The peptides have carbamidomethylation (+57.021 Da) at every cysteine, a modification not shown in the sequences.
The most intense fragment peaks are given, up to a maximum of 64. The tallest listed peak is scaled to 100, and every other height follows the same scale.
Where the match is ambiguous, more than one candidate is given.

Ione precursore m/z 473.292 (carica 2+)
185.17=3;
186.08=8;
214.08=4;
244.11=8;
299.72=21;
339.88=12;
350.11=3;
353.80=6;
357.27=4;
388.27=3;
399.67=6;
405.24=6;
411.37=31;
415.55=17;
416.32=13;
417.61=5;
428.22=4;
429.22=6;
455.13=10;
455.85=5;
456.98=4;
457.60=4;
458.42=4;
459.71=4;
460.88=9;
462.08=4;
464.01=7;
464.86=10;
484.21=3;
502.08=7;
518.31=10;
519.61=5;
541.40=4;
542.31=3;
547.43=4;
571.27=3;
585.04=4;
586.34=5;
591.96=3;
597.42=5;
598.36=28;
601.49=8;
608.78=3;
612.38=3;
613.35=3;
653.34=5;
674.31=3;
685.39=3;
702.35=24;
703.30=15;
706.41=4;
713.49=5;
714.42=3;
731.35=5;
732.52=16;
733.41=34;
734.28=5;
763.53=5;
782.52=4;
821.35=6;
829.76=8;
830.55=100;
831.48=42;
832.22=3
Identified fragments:
y2 +KP 244.11
y3 +L 357.27
y4 +A 428.22
y5 +L 541.40
y6 +A 612.38
y8 +GL 782.52
b4 405.24
b5 +L 518.31
b7 +AL 702.35
b8 +K 830.55
b6-H2O 571.27
b8 13C 831.48
Best hit: YGLALALKP [near certain, 99%]
Modifications: none | Molecular formula: C46H76N10O11 | Calculated monoisotopic mass: 944.5695 Da | Backbone bonds with an ion: 7 of 8 | Taxon: Ceratopteris richardii | Precursor neutral mass: 944.569 Da | Residues the ladder does not order: G2-L3

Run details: The sample was sourced from Ceratopteris richardii. Sample details: run type: fraction series; material: frond extract; extract: native extract, size exclusion chromatography. Proteins were subjected to digestion with trypsin. Instrument = Orbitrap Fusion. The fragment scans are low resolution (about ±0.5 m/z).